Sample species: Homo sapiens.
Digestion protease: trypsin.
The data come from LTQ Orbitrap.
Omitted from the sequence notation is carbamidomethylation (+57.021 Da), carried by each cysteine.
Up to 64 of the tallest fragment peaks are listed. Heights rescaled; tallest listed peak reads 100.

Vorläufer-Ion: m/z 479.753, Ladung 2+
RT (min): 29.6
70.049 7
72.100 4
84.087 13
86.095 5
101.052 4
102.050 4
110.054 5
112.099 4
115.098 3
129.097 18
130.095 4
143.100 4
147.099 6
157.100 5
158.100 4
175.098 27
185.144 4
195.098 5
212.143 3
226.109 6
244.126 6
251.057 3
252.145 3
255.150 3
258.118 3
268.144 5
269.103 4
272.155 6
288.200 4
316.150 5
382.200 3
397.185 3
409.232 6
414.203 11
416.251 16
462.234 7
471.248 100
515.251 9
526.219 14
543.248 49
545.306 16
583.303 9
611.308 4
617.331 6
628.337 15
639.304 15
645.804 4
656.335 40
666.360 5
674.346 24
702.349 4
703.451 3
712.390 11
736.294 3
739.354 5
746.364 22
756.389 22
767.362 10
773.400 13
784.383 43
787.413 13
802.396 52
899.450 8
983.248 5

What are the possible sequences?
RQEELQR
Est. probability: 99%

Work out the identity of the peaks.
- 416.251: y3
- 545.306: y4
- 674.346: y5
- 802.396: y6
- 414.203: b3
- 543.248: b4
- 656.335: b5
- 784.383: b6
- 268.144: b2-NH3
- 397.185: b3-NH3
- 526.219: b4-NH3
- 639.304: b5-NH3
- 767.362: b6-NH3
- 515.251: a4
- 628.337: a5
- 471.248: p-NH3^2
- 86.095: imm L/I

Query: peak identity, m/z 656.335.
Ion b5 is the peak at m/z 656.335: the first 5 residues (RQEEL), charge 1+.

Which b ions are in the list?
b3, b4, b5 and b6.